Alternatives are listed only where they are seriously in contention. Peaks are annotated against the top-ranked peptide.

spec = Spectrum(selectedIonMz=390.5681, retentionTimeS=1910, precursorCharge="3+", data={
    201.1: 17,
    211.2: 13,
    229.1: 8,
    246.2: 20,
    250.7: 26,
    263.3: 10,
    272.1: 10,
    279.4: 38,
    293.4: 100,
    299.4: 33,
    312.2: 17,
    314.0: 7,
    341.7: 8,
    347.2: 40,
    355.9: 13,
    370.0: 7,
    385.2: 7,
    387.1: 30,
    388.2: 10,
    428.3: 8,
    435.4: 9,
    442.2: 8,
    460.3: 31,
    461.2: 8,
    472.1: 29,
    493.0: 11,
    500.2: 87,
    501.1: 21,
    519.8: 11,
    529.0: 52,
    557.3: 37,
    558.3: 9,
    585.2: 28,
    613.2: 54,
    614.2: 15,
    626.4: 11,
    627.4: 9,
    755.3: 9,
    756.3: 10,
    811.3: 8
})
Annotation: 246.2 y2; 347.2 y3; 460.3 y4; 557.3 y5; 279.4 y5 2+; 529.0 y9 2+; 385.2 b3; 500.2 b4; 250.7 b4 2+; 613.2 b5; 355.9 b6 2+; 442.2 y4-H2O; 519.8 y9-H2O 2+; 201.1 a2; 461.2 y4 iso1; 501.1 b4 iso1; 558.3 y5 iso1; 614.2 b5 iso1
Match: IDRDLPLTVK
Confidence: firm
Molecular formula: C52H92N14O16 | Theoretical neutral mass: 1168.6816 Da | Error: +0.8 ppm | Share of listed intensity explained: 56% | Bond coverage: 7 of 9 | Protein match: Putative rRNA methyltransferase YqxC (yqxC, P19672)

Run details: The sample was obtained from Bacillus subtilis subsp. subtilis NCIB 3610 = ATCC 6051 = DSM 10. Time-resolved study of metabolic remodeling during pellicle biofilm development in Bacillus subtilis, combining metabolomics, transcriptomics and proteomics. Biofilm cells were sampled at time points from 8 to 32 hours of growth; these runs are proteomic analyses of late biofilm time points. Conditions of this sample: strain: NCIB 3610; material: pellicle biofilm cells; time: 28 h. Proteins were subjected to digestion with trypsin. Fragmentation method: HCD. Fragments were measured at unit resolution, so match them within 0.5 m/z.